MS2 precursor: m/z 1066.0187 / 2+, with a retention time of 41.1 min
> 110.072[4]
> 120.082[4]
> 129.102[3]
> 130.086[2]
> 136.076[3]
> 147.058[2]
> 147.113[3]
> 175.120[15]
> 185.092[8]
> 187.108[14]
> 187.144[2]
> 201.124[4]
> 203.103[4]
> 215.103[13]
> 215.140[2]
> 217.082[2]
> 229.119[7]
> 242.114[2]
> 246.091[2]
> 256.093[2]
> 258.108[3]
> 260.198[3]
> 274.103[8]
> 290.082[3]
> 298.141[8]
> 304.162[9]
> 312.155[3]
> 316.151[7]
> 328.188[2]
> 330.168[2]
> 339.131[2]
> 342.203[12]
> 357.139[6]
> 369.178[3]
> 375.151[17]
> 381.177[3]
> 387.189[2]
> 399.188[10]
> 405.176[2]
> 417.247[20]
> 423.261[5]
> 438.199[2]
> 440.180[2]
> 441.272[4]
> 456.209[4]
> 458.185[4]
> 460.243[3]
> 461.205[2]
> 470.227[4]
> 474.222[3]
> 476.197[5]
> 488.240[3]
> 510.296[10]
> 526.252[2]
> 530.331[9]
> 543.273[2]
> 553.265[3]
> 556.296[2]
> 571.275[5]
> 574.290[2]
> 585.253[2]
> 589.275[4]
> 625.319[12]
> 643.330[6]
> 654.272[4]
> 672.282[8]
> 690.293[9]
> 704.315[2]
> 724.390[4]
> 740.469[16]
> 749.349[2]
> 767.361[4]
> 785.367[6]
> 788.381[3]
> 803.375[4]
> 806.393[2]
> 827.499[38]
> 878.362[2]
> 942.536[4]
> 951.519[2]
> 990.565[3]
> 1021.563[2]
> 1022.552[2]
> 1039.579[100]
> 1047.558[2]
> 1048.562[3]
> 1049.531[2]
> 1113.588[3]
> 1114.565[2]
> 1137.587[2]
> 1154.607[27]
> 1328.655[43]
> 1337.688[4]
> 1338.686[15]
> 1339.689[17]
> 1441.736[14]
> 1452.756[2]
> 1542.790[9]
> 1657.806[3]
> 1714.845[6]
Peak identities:
y1 +R: 175.120
y2 +E: 304.162
y3 +L: 417.247
y4 +I: 530.331
y6 +PI: 740.469
y7 +S: 827.499
y9 +PD: 1039.579
y10 +D: 1154.607
y11 +C(pam): 1328.655
y12 +L: 1441.736
y13 +T: 1542.790
y14 +D: 1657.806
y15 +G: 1714.845
b2 +DV: 215.103
b3 +T: 316.151
b5 +TG: 474.222
b7 +DT: 690.293
b8 +L: 803.375
y9-18: 1021.563
y9-17: 1022.552
y10-17: 1137.587
b3-18: 298.141
b4-18: 399.188
b5-18: 456.209
b7-18: 672.282
b8-18: 785.367
a2: 187.108
internal-SP: 185.092
internal-TL-28: 187.144
internal-VT: 201.124
internal-TT: 203.103
internal-TL: 215.140
internal-DT: 217.082
internal-TGD-18: 256.093
internal-TGD: 274.103
internal-C(pam)D: 290.082
internal-DTL-18: 312.155
internal-DTL: 330.168
internal-TTGD: 375.151
internal-GDTL: 387.189
Matches:
1) DVTTGDTLC(pam)DPDSPIILER (prob. 99%)
Mods: propionamide on C9; Molecular formula: C89H147N23O35S; Theoretical neutral mass: 2130.0151 Da; Bonds covered: 15 of 18

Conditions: Protease for the digest: trypsin. Acquisition was done on Q Exactive.